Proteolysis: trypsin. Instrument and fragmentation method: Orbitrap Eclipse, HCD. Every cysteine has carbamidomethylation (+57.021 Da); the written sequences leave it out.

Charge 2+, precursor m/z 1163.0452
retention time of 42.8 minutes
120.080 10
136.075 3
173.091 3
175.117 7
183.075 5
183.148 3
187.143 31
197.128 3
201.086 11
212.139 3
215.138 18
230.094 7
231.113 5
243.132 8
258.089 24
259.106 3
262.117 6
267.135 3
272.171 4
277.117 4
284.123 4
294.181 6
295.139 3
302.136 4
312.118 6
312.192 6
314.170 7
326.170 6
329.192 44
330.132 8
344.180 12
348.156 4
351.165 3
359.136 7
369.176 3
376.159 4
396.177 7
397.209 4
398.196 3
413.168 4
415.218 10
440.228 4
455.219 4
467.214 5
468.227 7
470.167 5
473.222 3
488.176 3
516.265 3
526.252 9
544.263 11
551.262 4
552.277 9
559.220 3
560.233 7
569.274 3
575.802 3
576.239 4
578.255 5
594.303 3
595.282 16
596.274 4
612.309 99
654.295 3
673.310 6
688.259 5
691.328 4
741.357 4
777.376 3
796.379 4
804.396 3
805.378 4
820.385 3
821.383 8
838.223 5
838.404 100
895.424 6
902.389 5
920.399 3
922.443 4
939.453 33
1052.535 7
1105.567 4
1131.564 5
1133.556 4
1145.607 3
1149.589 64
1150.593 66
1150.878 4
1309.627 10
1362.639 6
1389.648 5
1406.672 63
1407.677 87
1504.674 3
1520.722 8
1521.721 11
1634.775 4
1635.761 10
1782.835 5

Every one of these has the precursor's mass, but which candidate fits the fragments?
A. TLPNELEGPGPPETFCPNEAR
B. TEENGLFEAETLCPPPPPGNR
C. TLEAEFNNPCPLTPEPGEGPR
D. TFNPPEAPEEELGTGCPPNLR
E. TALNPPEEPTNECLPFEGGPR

C; TLEAEFNNPCPLTPEPGEGPR. b and y ions that find a matching peak: 4 for A, 2 for B, 19 for C, 2 for D and 4 for E.

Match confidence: very strong
Matched peaks:
y8 838.404
y6 612.309
y13+i 1407.677
y11+i 1150.593
y11 1149.589
y13 1406.672
y3 329.192
y9 939.453
a2 187.143
int PC 258.089
b2 215.138
y6-NH3 595.282
b3 344.180
int EA 201.086
y14+i 1521.721
b5 544.263
y12 1309.627
b4 415.218
F immonium 120.080
b5-H2O 526.252
y8-NH3 821.383
int EAE 330.132
int LE 243.132
y14 1520.722
int PC-CO 230.094
int PCPL 468.227
y10 1052.535
y1 175.117
int LEA 314.170
int EAE-H2O 312.118
b3-H2O 326.170
b6-H2O 673.310
int FN 262.117
int PLT-H2O 294.181
int PLT 312.192
b8-NH3 902.389
int EA-H2O 183.075
y11-H2O 1131.564
y13-NH3 1389.648
y4-H2O 440.228
int AEF 348.156
b7 805.378
int EF 277.117
int EPGE 413.168
int EPG 284.123
b4-H2O 397.209
int FNN 376.159
y2 272.171
y15 1634.775
y7 741.357
b6 691.328
int PCPLT 569.274
y6-H2O 594.303
y8-H2O 820.385
a5 516.265
a7 777.376
b2-H2O 197.128
int EA-CO 173.091
int EF-H2O 259.106